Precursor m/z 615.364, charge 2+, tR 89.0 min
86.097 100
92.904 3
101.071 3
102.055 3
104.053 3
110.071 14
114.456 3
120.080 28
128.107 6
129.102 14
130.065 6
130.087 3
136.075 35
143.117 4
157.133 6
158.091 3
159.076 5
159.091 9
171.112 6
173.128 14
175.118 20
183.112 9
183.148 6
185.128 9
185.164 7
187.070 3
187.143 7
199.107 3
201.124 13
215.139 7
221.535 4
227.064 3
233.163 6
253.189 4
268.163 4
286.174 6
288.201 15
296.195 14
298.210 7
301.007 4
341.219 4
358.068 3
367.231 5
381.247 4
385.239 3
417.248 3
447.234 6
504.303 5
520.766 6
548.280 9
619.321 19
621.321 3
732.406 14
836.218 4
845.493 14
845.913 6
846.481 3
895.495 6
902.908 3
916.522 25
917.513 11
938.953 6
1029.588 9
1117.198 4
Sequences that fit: {"VTIALLAMELR": 0.99}
Mods: none; Monoisotopic mass: 1228.7213 Da; Matched intensity: 56%; From protein: Aspartokinase (lysC, A0A0K2GIY5); Location: 76-86; Taxon: Nitrospira moscoviensis; Neutral mass: 1228.713 Da
Peaks accounted for:
imm. L/I: 86.097
imm. E: 102.055
imm. M: 104.053
int. IA-CO: 157.133
y1-NH3+: 158.091
a2+: 173.128
y1+: 175.118
b2-H2O+: 183.112
int. IA: 185.128
int. TI-CO: 187.143
b2+: 201.124
int. TI: 215.139
int. TIA-H2O: 268.163
int. TIA: 286.174
y2+: 288.201
b3-H2O+: 296.195
int. IAL: 298.210
b4-H2O+: 367.231
b4+: 385.239
y3+: 417.248
y4+: 548.280
y5+: 619.321
y6+: 732.406
y7+: 845.493
y8+: 916.522

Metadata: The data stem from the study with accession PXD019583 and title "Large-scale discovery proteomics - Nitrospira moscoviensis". The sample analysed here came from Nitrospira moscoviensis. Digestion: trypsin. Data acquired on Q Exactive.